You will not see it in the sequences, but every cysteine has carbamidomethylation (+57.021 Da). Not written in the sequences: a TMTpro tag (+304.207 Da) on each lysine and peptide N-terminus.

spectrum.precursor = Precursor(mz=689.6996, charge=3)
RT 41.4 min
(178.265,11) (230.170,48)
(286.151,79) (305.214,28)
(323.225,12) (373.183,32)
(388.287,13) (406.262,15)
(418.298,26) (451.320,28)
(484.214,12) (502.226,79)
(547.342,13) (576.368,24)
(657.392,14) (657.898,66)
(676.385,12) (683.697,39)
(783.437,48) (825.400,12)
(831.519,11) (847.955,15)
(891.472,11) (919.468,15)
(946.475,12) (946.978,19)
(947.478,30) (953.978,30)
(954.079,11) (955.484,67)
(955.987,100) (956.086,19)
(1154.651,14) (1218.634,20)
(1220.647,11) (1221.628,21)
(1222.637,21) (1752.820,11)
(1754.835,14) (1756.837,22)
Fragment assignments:
286.151  y2 +E[Dehydrated]R
373.183  y3 +S
502.226  y4 +E
825.400  y12^2+
418.298  b1 +L
547.342  b2 +E
676.385  b3 +E
783.437  b9^2+
847.955  b10^2+ +E
891.472  b11^2+ +S
484.214  y4-H2O
683.697  parent-H2O^3+
305.214  intact tag
Shortlist:
1. LEEAEKAADESE[Dehydrated]R (80%)
2. LEEAEKAADES[Dehydrated]ER (5%)
The site of the modification is ambiguous.
Precursor neutral mass: 2066.077 Da

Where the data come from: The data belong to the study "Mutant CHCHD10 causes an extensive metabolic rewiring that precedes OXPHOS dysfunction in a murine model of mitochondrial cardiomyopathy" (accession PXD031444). This sample is of Mus musculus origin. The sample: material: heart. Peptides were generated by digestion with trypsin. The instrument was Orbitrap Fusion Lumos, and the fragmentation method was HCD.